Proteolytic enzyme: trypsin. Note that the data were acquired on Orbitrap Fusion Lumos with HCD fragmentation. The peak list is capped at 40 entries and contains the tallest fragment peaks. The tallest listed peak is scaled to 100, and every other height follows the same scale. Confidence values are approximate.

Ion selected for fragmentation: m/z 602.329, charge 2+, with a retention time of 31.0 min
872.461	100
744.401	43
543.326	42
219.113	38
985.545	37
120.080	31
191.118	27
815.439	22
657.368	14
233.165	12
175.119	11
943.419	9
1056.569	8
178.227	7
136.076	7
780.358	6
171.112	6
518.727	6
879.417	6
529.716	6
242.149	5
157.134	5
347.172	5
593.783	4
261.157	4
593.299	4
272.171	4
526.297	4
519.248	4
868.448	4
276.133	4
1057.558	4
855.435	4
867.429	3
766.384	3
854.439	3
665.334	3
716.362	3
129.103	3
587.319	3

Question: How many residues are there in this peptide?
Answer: It contains 12 residues.

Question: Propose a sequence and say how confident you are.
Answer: FALGASNPSALR
Match confidence: almost certain

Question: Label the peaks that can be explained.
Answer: 120.080 imm F, 171.112 int(LG), 175.119 y1, 191.118 a2, 219.113 b2, 242.149 int(ALG), 526.297 y5-NH3, 543.326 y5, 657.368 y6, 744.401 y7, 815.439 y8, 855.435 y9-NH3, 872.461 y9, 985.545 y10

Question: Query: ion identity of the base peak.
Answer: The signal at m/z 872.461 corresponds to y9, namely the last 9 residues (GASNPSALR), charge 1+.

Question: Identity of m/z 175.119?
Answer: It is y1 at m/z 175.119: the last residue (R), charge 1+.

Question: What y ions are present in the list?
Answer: y1, y5, y6, y7, y8, y9 and y10.